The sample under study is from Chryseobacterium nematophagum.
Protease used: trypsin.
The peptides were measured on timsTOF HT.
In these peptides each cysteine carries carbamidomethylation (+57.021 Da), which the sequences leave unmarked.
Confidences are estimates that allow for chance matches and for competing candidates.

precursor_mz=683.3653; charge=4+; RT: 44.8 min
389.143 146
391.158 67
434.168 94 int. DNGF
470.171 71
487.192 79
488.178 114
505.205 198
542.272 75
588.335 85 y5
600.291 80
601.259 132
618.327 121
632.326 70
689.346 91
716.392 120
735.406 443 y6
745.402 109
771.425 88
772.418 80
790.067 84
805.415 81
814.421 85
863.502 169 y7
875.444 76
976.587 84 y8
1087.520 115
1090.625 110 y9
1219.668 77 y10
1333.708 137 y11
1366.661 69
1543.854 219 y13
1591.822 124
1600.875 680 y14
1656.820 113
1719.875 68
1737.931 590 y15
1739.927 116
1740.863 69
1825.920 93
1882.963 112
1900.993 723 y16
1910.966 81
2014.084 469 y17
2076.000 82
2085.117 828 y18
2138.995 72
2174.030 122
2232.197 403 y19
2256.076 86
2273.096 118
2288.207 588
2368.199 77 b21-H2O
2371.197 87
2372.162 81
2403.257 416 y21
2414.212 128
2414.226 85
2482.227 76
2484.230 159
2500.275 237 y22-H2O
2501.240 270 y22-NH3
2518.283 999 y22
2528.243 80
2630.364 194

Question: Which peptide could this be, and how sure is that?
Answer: VIDNGFAIYHGPINQ[+0.9840]NLKFENVVK (85%); alternatively VIDNGFAIYHGPIN[+0.9840]QNLKFENVVK (5%); alternatively VIDNGFAIYHGPINQN[+0.9840]LKFENVVK (5%)
The site of the modification is ambiguous.

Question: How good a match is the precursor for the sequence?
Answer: With a calculated m/z of 683.3617, the error comes to +5.3 ppm.

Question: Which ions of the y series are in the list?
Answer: y5, y6, y7, y8, y9, y10, y11, y13, y14, y15, y16, y17, y18, y19, y21 and y22.